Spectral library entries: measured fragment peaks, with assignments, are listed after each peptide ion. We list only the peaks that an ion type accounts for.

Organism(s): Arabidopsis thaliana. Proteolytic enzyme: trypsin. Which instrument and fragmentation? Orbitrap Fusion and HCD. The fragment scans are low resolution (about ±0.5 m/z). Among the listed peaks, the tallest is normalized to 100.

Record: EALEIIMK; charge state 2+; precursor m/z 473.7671
201.1	27	b2
260.2	11	y2-18
278.1	100	y2
296.1	33	b3-18
391.3	49	y3
392.3	7	y3 isotope
425.3	21	b4-18
443.3	8	b4
504.4	81	y4
505.2	18	y4 isotope
633.3	87	y5
634.3	39	y5 isotope
746.5	55	y6
747.4	24	y6 isotope
817.4	8	y7
Match confidence: firm, 99%